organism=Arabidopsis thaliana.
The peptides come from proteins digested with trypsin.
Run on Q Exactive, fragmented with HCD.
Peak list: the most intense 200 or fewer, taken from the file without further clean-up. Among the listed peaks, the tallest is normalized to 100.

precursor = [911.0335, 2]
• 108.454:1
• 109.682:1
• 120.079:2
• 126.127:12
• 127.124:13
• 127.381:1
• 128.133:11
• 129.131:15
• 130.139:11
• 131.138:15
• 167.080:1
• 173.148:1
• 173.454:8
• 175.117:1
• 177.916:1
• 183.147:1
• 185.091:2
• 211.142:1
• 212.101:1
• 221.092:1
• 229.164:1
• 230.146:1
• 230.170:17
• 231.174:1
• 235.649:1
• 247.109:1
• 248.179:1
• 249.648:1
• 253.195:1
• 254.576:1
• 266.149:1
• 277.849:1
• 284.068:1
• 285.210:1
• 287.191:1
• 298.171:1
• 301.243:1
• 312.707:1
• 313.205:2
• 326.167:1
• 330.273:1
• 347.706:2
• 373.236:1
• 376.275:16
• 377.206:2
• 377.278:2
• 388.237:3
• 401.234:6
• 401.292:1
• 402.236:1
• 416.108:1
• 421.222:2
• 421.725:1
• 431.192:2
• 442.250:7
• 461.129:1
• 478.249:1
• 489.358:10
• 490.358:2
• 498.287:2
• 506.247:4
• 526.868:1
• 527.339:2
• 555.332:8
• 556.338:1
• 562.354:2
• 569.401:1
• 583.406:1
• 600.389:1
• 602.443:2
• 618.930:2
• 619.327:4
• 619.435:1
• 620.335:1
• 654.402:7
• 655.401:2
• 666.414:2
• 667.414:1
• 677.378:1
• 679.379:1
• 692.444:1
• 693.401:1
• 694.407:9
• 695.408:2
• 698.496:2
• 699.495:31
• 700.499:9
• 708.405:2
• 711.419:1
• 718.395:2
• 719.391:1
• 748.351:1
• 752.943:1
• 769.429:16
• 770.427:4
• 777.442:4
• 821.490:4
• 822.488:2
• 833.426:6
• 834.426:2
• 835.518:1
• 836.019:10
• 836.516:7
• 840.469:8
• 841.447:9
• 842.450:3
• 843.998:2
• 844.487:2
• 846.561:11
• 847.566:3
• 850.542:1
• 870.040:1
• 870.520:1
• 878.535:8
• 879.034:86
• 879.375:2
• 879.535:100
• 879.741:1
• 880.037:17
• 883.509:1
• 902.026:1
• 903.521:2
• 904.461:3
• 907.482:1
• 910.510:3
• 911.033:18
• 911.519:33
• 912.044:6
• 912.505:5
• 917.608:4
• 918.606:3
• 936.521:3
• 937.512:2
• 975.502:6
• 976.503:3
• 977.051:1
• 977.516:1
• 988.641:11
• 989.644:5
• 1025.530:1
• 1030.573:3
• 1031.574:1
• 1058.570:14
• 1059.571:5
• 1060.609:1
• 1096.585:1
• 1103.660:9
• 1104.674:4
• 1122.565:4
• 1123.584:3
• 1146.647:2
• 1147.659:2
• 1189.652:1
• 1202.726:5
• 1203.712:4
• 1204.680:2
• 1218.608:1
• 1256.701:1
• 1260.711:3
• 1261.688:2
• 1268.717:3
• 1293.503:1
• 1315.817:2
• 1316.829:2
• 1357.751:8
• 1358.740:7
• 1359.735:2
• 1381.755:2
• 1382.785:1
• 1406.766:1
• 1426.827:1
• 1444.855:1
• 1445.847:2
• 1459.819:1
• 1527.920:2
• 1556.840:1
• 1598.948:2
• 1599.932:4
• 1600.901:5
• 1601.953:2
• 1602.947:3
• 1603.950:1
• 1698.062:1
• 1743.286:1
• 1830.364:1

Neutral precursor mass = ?
With 1.00728 as the proton mass, (m/z − 1.00728) × 2 = 1820.052 Da.

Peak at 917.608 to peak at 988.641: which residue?
A residue mass of 71.037, that of alanine (A), matches the observed gap of 71.033.

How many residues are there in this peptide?
Residues: 12.

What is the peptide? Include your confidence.
[+229.1629]-M[+15.9949]ELVDAAFPLLK[+229.1629]
Certainty: 0.99

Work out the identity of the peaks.
y1 (376.275), y2 (489.358), y3 (602.443), y4 (699.495), y5 (846.561), y6 (917.608), y7 (988.641), y8 (1103.660), y9 (1202.726), y10 (1315.817), y11 (1444.855), b1 (377.206), b2 (506.247), b3 (619.327), b4 (718.395), b5 (833.426), b6 (904.461), b7 (975.502), b8 (1122.565), b2-64 (442.250), b3-64 (555.332), b4-64 (654.402), b5-64 (769.429), b6-64 (840.469), b8-64 (1058.570), a2 (478.249), p-64^2 (879.034), p-18^2 (902.026), p^2 (911.033), imm(F) (120.079), whole tag (230.170), reporter (126.127), reporter (127.124), reporter (128.133), reporter (129.131), reporter (130.139), reporter (131.138), whole tag+i (231.174), y1+i (377.278), y2+i (490.358), b3-64+i (556.338), b3+i (620.335), b4-64+i (655.401), y4+i (700.499), b5-64+i (770.427), b5+i (834.426), y5+i (847.566), p-64^2+i (879.535), p-64^2+2i (880.037), y6+i (918.606), b7+i (976.503), y7+i (989.644), b8-64+i (1059.571), y10+i (1316.829), y11+i (1445.847)

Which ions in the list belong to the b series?
b1, b2, b3, b4, b5, b6, b7 and b8.

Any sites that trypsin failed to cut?
No site was missed.

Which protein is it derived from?
Malate dehydrogenase 2, cytoplasmic (MDH2, P57106), residues 56 to 67; it is shared, with other genes numbering 3.